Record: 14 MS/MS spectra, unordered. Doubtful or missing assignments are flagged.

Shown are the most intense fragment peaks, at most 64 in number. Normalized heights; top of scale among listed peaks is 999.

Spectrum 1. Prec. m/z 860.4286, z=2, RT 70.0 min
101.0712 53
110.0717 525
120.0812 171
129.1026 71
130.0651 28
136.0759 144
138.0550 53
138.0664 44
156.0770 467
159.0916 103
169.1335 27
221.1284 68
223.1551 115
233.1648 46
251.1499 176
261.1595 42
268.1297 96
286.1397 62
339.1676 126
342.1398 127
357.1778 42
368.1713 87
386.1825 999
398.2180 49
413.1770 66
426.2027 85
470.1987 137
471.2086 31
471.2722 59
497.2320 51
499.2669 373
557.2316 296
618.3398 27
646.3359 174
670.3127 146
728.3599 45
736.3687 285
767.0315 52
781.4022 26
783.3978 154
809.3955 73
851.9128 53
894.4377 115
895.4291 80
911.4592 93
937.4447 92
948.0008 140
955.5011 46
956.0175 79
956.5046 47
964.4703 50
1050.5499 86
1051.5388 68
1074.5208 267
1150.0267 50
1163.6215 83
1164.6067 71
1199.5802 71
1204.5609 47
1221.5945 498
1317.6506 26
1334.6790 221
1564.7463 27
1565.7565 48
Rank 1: TFHIFYQLLSGAGEH 99%
PTMs: none
Bonds covered: 12 of 14
Species: Homo sapiens
Peak labels: Imm-Q = 101.0712, Imm-H = 110.0717, Imm-F = 120.0812, Imm-Y = 136.0759, y1-H2O = 138.0664, y1 = 156.0770, a2 = 221.1284, int. HI-CO = 223.1551, int. IF-CO = 233.1648, int. HI = 251.1499, int. IF = 261.1595, y3 = 342.1398, b3-H2O = 368.1713, b3 = 386.1825, int. FHI = 398.2180, y4 = 413.1770, y5 = 470.1987, a4 = 471.2722, b4 = 499.2669, y6 = 557.2316, a5 = 618.3398, b5 = 646.3359, y7 = 670.3127, y13 2+ = 736.3687, a6 = 781.4022, y8 = 783.3978, b6 = 809.3955, p-NH3 2+ = 851.9128, y9-NH3 = 894.4377, y9 = 911.4592, b7 = 937.4447, b8 = 1050.5499, y10 = 1074.5208, b9 = 1163.6215, y11-NH3 = 1204.5609, y11 = 1221.5945, y12-NH3 = 1317.6506, y12 = 1334.6790

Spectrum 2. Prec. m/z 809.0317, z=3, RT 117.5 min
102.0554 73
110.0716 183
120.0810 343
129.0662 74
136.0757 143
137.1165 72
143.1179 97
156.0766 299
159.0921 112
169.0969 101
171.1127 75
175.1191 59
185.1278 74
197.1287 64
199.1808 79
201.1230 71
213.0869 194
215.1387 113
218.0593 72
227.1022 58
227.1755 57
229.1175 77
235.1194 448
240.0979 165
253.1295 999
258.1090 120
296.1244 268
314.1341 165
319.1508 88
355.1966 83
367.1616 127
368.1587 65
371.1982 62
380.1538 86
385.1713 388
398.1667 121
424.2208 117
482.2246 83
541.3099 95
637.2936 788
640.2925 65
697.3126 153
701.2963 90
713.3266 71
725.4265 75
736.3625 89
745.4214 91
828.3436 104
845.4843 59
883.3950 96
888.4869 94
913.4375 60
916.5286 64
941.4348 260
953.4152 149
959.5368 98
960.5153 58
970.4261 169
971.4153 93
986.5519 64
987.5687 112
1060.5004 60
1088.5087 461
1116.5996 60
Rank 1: AVEFHEDLFPDTAGC(+57.02)VPATDPH 99%
PTMs: carbamidomethylation on C15
Bonds covered: 10 of 21
Species: Homo sapiens
Peak labels: Imm-E = 102.0554, Imm-H = 110.0716, Imm-F = 120.0810, int. AG = 129.0662, a2 = 143.1179, y1 = 156.0766, int. PA = 169.0969, b2 = 171.1127, int. VP = 197.1287, int. VE-CO = 201.1230, int. PD = 213.0869, int. GC(+57.02) = 218.0593, int. VE = 229.1175, y2-H2O = 235.1194, y2 = 253.1295, int. PDT-H2O = 296.1244, int. PDT = 314.1341, y6 2+ = 319.1508, y3 = 368.1587, int. PDTA = 385.1713, int. PATDP = 482.2246, y6 = 637.2936, b6 = 713.3266, y7 = 736.3625, a8 = 913.4375, b8 = 941.4348, y9 = 953.4152, b9 = 1088.5087

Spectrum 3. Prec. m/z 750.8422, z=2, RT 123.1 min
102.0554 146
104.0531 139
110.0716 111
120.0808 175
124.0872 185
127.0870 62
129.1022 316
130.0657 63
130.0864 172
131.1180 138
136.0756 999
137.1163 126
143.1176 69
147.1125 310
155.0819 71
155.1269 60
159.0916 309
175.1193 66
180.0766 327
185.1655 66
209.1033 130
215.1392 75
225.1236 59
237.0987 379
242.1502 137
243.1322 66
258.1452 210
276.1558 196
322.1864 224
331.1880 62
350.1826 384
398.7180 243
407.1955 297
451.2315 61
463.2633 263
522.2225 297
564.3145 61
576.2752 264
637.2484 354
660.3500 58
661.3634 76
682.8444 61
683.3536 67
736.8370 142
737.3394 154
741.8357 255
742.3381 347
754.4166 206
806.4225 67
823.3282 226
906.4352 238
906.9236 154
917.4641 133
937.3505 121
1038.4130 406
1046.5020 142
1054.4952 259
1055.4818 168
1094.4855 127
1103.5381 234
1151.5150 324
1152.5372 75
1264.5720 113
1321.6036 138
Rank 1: (+42.01)-HGIITNWDDMEK 99%
PTMs: acetylation on the N-terminus
Bonds covered: 11 of 11
Peak labels: Imm-E = 102.0554, Imm-M = 104.0531, Imm-H = 110.0716, y1-H2O = 129.1022, y1-NH3 = 130.0864, y1 = 147.1125, Imm-W = 159.0916, b1 = 180.0766, a2 = 209.1033, int. IT = 215.1392, b2 = 237.0987, y2-H2O = 258.1452, y2 = 276.1558, a3 = 322.1864, b3 = 350.1826, y3 = 407.1955, b4 = 463.2633, y4 = 522.2225, b5 = 564.3145, y5 = 637.2484, b6-H2O = 660.3500, p-H2O 2+ = 741.8357, p-NH3 2+ = 742.3381, y6 = 823.3282, y8 = 1038.4130, b9 = 1094.4855, y9 = 1151.5150, y10 = 1264.5720, y11 = 1321.6036

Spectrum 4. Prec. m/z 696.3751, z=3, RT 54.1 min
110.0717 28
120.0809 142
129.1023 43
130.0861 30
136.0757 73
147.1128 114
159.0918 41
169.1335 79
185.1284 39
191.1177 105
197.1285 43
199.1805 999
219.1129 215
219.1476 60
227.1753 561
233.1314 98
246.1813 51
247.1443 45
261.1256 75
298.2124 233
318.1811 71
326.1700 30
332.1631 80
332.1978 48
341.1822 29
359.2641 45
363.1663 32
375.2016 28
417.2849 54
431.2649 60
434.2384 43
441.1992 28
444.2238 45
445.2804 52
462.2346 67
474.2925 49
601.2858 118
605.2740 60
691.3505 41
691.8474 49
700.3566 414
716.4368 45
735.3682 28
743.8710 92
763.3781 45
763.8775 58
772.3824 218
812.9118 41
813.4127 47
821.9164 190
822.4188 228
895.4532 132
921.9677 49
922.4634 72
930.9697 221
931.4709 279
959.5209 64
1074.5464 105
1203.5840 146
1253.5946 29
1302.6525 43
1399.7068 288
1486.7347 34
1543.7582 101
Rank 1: IIAFVGSPVEDN(+0.98)EKDLVKL 90%
PTMs: deamidation on N12
Bonds covered: 11 of 18
Species: Homo sapiens
Peak labels: Imm-F = 120.0809, a2 = 199.1805, b2 = 227.1753, b3 = 298.2124, y3 = 359.2641, b4 = 445.2804, y12-H2O 2+ = 691.3505, y12-NH3 2+ = 691.8474, y12 2+ = 700.3566, y13-NH3 2+ = 735.3682, y13 2+ = 743.8710, y14-H2O 2+ = 763.3781, y14-NH3 2+ = 763.8775, y14 2+ = 772.3824, y15-H2O 2+ = 812.9118, y15-NH3 2+ = 813.4127, y15 2+ = 821.9164, y15 2+ isotope = 822.4188, y16 2+ = 895.4532, y17-H2O 2+ = 921.9677, y17-NH3 2+ = 922.4634, y17 2+ = 930.9697, y17 2+ isotope = 931.4709, y8 = 959.5209, y9 = 1074.5464, y10 = 1203.5840, y11 = 1302.6525, y12 = 1399.7068, y13 = 1486.7347, y14 = 1543.7582

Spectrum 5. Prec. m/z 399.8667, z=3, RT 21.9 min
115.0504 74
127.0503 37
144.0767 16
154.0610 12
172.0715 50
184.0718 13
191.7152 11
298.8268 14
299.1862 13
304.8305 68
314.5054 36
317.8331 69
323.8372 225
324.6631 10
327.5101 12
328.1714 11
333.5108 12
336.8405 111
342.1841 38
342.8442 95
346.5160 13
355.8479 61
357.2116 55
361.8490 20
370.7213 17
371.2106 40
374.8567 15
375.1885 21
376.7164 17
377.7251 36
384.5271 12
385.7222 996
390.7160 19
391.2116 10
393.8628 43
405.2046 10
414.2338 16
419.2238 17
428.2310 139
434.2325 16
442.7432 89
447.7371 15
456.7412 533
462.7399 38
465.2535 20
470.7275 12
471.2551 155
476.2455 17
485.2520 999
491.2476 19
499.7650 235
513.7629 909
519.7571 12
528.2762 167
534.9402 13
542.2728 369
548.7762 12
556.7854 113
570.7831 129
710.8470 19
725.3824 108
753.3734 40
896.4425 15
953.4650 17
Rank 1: GGGGGGGGGRGPQAR 99%
PTMs: none
Bonds covered: 7 of 14
Species: Homo sapiens
Peak labels: b2 = 115.0504, a3 = 144.0767, b3-H2O = 154.0610, b3 = 172.0715, int. GGGR = 328.1714, y12 3+ = 342.8442, y13 3+ = 361.8490, y7 2+ = 371.2106, p-H2O 3+ = 393.8628, y9 2+ = 428.2310, y10 2+ = 456.7412, y11 2+ = 485.2520, y12 2+ = 513.7629, y13 2+ = 542.2728, y14 2+ = 570.7831

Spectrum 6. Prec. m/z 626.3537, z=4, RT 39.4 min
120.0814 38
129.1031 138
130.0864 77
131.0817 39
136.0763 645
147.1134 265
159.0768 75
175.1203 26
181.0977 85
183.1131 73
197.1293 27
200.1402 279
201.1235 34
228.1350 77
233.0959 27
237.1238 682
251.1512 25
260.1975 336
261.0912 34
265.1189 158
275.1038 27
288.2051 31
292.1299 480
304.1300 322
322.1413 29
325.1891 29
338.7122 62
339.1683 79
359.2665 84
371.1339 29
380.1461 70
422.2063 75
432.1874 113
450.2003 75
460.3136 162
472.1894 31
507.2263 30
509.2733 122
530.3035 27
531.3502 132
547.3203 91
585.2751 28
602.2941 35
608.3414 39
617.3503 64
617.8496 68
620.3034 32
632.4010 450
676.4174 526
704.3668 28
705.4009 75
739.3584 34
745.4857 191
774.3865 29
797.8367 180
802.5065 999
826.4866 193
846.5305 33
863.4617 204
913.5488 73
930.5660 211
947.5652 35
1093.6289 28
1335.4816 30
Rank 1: (+42.01)-REIVREQGLKGTYQGLTATVLK 90%
PTMs: acetylation on the N-terminus
Bonds covered: 10 of 21
Species: Homo sapiens
Peak labels: y1-H2O = 129.1031, y1-NH3 = 130.0864, int. GT-CO = 131.0817, Imm-Y = 136.0763, y1 = 147.1134, int. GT = 159.0768, int. TV-H2O = 183.1131, int. TV = 201.1235, int. TY-CO = 237.1238, y2 = 260.1975, int. TY = 265.1189, int. YQ = 292.1299, int. GTY-H2O = 304.1300, int. GTY = 322.1413, y3 = 359.2665, int. GTYQ = 450.2003, y4 = 460.3136, y5 = 531.3502, y10 2+ = 547.3203, b10-NH3 2+ = 617.8496, y6 = 632.4010, b12 2+ = 705.4009, y7 = 745.4857, y8 = 802.5065, y9 = 930.5660, y10 = 1093.6289

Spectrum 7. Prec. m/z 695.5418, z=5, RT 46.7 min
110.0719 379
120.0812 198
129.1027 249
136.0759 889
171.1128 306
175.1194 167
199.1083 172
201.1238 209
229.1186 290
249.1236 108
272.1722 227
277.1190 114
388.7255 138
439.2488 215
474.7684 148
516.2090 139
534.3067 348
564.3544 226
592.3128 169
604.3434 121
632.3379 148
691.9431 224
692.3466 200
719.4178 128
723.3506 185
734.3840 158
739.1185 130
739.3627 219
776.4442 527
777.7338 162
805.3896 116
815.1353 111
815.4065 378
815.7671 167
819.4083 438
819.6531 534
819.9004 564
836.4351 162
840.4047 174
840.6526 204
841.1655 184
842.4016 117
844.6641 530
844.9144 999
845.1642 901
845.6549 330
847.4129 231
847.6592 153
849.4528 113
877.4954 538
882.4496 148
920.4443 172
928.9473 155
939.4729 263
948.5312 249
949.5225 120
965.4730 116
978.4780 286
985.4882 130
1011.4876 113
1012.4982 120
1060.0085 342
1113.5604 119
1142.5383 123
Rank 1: PTGTYHGDSDLQLDRISVYYNEATGGKYVPR isolated at M+1 90%
PTMs: none
Bonds covered: 14 of 30
Species: Homo sapiens
Peak labels: Imm-H = 110.0719, Imm-Y = 136.0759, a2 = 171.1128, y1 = 175.1194, b2 = 199.1083, y2 = 272.1722, y7 2+ = 388.7255, y8 2+ = 439.2488, y9 2+ = 474.7684, b10 2+ = 516.2090, y4 = 534.3067, p-NH3 5+ = 691.9431, y6 = 719.4178, y19 3+ = 734.3840, y7 = 776.4442, b22 3+ = 842.4016, y8 = 877.4954, b17 2+ = 928.9473, y25 3+ = 939.4729, y9 = 948.5312, b18 2+ = 978.4780, b19 2+ = 1060.0085

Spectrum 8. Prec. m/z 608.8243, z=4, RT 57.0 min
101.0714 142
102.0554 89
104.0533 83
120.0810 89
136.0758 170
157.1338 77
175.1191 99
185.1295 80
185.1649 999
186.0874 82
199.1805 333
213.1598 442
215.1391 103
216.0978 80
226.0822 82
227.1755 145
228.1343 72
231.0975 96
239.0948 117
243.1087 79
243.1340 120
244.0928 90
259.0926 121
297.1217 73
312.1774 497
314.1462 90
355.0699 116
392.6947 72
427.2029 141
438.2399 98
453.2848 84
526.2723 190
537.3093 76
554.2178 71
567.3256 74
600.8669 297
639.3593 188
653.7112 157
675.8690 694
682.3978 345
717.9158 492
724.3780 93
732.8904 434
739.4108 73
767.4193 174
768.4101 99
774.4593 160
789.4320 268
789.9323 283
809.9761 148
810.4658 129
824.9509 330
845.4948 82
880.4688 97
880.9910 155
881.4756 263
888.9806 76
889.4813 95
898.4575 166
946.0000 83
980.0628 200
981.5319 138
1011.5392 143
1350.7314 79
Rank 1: VLEEANQAINPKLMQLVDHRGG 90%
PTMs: none
Bonds covered: 7 of 21
Species: Homo sapiens
Peak labels: Imm-Q = 101.0714, Imm-E = 102.0554, Imm-M = 104.0533, a2 = 185.1649, b2 = 213.1598, int. ANQ = 314.1462, int. INPK = 453.2848, y12 2+ = 675.8690, y13-NH3 2+ = 724.3780, y13 2+ = 732.8904, y14 2+ = 789.4320, y14 2+ isotope = 789.9323, y15 2+ = 824.9509, y16-NH3 2+ = 880.4688, y16 2+ = 888.9806, y16 2+ isotope = 889.4813, y17 2+ = 946.0000, y12 = 1350.7314

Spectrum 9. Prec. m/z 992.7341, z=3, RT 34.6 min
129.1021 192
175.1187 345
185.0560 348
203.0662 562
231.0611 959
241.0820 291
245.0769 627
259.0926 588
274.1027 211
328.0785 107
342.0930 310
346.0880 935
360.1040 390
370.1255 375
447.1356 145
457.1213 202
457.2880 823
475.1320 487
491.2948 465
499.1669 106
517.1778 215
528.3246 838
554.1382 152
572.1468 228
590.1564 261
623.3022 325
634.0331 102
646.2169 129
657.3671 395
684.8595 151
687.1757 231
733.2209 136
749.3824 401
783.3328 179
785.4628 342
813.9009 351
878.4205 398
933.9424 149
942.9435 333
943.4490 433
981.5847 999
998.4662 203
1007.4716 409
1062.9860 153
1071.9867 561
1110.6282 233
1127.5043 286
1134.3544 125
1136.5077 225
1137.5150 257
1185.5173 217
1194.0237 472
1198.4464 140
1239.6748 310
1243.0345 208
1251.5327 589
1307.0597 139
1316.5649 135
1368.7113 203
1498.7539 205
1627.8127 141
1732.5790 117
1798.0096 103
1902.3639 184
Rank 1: DDDEDDEEEEEEEEEEPVKEAPGKR 99%
PTMs: none
Bonds covered: 20 of 24
Species: Homo sapiens
Peak labels: y1 = 175.1187, a2 = 203.0662, b2 = 231.0611, int. EE-H2O = 241.0820, int. DE = 245.0769, int. EE = 259.0926, b3-H2O = 328.0785, int. DDE-H2O = 342.0930, b3 = 346.0880, int. DDE = 360.1040, a4 = 447.1356, b4-H2O = 457.1213, y4 = 457.2880, b4 = 475.1320, y9 2+ = 491.2948, int. EEEE = 517.1778, y5 = 528.3246, b5-H2O = 572.1468, b5 = 590.1564, y6 = 657.3671, y12 2+ = 684.8595, b6-H2O = 687.1757, y13 2+ = 749.3824, y7 = 785.4628, y14 2+ = 813.9009, y15 2+ = 878.4205, y16-H2O 2+ = 933.9424, y16 2+ = 942.9435, y16 2+ isotope = 943.4490, y9 = 981.5847, y17-H2O 2+ = 998.4662, y17 2+ = 1007.4716, y18-H2O 2+ = 1062.9860, y18 2+ = 1071.9867, y10 = 1110.6282, y19-H2O 2+ = 1127.5043, y19 2+ = 1136.5077, y20-NH3 2+ = 1185.5173, y20 2+ = 1194.0237, y11 = 1239.6748, y21 2+ = 1251.5327, y22-H2O 2+ = 1307.0597, y12 = 1368.7113

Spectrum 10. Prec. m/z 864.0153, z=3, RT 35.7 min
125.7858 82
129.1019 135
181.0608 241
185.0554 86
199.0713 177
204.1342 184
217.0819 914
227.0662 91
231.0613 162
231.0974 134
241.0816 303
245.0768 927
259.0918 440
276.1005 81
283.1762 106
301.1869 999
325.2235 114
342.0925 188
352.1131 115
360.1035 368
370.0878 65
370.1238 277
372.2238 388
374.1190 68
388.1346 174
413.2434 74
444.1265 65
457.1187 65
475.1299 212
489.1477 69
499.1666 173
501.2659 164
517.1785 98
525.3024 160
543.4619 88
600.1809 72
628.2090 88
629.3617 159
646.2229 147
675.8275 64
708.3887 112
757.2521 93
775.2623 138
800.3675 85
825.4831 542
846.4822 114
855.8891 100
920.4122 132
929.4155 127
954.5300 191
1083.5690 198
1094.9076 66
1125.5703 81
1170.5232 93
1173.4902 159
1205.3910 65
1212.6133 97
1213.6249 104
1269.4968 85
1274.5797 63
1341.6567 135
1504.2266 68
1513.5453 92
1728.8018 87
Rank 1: DEDDEEEEEEEEEEPVKEAPGK 99%
PTMs: none
Bonds covered: 15 of 21
Species: Homo sapiens
Peak labels: y1-H2O = 129.1019, y2 = 204.1342, a2 = 217.0819, b2-H2O = 227.0662, int. DD = 231.0613, int. EE-CO = 231.0974, int. EE-H2O = 241.0816, b2 = 245.0768, int. EE = 259.0918, y3-H2O = 283.1762, y3 = 301.1869, int. PVK = 325.2235, b3-H2O = 342.0925, b3 = 360.1035, int. EEE-H2O = 370.1238, y4 = 372.2238, int. DEE = 374.1190, int. EEE = 388.1346, y8 2+ = 413.2434, b4-H2O = 457.1187, b4 = 475.1299, int. EDDE = 489.1477, y5 = 501.2659, int. EEEE = 517.1785, int. PVKEA = 525.3024, y6 = 629.3617, y14 2+ = 800.3675, y8 = 825.4831, y15-H2O 2+ = 855.8891, y16-H2O 2+ = 920.4122, y16 2+ = 929.4155, y9 = 954.5300, y10 = 1083.5690, y20 2+ = 1173.4902, y11 = 1212.6133, y11 isotope = 1213.6249, y12 = 1341.6567

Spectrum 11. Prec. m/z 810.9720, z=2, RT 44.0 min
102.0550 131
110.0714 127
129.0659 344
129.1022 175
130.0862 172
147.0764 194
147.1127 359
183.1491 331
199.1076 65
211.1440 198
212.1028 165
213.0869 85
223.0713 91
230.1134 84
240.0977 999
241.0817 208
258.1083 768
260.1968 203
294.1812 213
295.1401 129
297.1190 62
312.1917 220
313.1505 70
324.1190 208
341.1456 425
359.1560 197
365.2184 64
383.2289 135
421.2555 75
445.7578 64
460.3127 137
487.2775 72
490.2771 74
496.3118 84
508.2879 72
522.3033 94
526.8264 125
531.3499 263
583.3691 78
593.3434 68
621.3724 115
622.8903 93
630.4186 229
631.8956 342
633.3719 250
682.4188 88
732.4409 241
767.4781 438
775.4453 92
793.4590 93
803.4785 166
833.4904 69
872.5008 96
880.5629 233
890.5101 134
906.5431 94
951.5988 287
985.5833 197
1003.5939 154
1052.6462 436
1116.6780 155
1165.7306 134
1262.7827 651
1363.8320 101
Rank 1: EQTPLTALHVASLIK 99%
PTMs: none
Bonds covered: 12 of 14
Species: Homo sapiens
Peak labels: a1 = 102.0550, Imm-H = 110.0714, y1-H2O = 129.1022, y1-NH3 = 130.0862, y1 = 147.1127, int. PL-CO = 183.1491, int. TP = 199.1076, int. PL = 211.1440, a2 = 230.1134, b2-H2O = 240.0977, b2-NH3 = 241.0817, b2 = 258.1083, y2 = 260.1968, int. TPL-H2O = 294.1812, int. TPL = 312.1917, b3-H2O = 341.1456, b3 = 359.1560, int. PLTA = 383.2289, int. ALHV = 421.2555, y4 = 460.3127, int. PLTAL = 496.3118, y10 2+ = 526.8264, y5 = 531.3499, y11 2+ = 583.3691, y12-H2O 2+ = 622.8903, y6 = 630.4186, y12 2+ = 631.8956, int. PLTALH = 633.3719, y13 2+ = 682.4188, y7 = 767.4781, y8 = 880.5629, y9 = 951.5988, y10 = 1052.6462, y11 = 1165.7306, y12 = 1262.7827, y13 = 1363.8320

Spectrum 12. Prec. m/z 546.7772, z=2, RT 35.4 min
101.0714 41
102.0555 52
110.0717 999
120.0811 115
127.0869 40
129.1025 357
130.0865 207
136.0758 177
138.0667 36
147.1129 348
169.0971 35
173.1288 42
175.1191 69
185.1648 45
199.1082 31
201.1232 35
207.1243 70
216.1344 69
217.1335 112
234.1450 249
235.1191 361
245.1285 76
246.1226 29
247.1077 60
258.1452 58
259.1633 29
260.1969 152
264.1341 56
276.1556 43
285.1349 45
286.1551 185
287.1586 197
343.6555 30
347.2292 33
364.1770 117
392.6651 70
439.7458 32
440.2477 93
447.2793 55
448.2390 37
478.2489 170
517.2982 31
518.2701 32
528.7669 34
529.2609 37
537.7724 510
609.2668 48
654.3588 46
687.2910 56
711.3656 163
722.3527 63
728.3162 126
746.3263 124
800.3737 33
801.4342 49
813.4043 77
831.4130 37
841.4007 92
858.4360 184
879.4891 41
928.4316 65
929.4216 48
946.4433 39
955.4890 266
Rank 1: HPFYSNISK 99%
PTMs: none
Bonds covered: 6 of 8
Peak labels: Imm-H = 110.0717, Imm-F = 120.0811, y1-H2O = 129.1025, y1-NH3 = 130.0865, Imm-Y = 136.0758, y1 = 147.1129, int. IS-CO = 173.1288, int. IS = 201.1232, a2 = 207.1243, y2-H2O = 216.1344, int. PF-CO = 217.1335, y2 = 234.1450, b2 = 235.1191, int. PF = 245.1285, y3 = 347.2292, b3-H2O = 364.1770, y8 2+ = 478.2489, p-H2O 2+ = 537.7724, int. PFYSN = 609.2668, y6 = 711.3656, int. PFYSNI = 722.3527, b6-H2O = 728.3162, b6 = 746.3263, b7-H2O = 841.4007, y7 = 858.4360, b8-H2O = 928.4316, b8-NH3 = 929.4216, b8 = 946.4433, y8 = 955.4890

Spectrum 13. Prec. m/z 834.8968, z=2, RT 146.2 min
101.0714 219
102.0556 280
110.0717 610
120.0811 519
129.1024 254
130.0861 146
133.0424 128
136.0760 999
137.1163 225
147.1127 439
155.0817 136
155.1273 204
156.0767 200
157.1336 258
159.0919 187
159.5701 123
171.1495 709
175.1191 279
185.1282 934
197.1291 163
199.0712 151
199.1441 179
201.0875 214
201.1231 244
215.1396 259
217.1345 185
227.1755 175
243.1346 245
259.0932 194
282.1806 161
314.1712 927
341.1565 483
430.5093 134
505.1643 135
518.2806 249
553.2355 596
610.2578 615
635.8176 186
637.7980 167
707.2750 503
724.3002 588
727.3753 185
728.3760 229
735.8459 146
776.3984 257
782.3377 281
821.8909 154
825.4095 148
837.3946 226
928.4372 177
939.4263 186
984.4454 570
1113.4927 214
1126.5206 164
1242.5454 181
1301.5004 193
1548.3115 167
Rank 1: LAELEEFINGPN(+0.98)NAH 98%
PTMs: deamidation on N12
Bonds covered: 10 of 14
Species: Homo sapiens
Peak labels: Imm-E = 102.0556, Imm-H = 110.0717, Imm-F = 120.0811, int. GP = 155.0817, y1 = 156.0767, a2 = 157.1336, b2 = 185.1282, int. AE = 201.0875, int. EL-CO = 215.1396, int. EL = 243.1346, int. EE = 259.0932, b3 = 314.1712, y3 = 341.1565, y5 = 553.2355, y6 = 610.2578, y7-NH3 = 707.2750, y7 = 724.3002, y9 = 984.4454, y10 = 1113.4927, y11 = 1242.5454

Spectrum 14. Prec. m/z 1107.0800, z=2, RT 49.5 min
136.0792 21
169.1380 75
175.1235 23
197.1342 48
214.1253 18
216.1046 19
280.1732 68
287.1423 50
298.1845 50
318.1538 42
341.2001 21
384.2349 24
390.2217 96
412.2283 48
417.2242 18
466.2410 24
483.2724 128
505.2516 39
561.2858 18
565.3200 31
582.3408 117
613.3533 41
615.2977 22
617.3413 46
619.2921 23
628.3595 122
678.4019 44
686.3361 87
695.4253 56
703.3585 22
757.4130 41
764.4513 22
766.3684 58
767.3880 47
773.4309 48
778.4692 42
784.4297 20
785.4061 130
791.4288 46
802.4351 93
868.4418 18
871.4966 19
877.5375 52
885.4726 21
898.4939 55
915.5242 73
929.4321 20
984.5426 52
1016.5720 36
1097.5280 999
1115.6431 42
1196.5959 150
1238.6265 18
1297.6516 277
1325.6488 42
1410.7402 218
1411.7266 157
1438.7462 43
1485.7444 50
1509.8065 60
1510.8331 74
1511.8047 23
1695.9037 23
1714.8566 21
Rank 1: (+43.01)-QPVKHAVITVPAYFNDSQR 60%; alternatively LLASLSHSRSEAKESSPAWR isolated at M+1 10%
The fragments do not clearly separate these candidates.
Peak labels under the best match: no assignments

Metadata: The sample comes from Homo sapiens. Precursors were fragmented using HCD.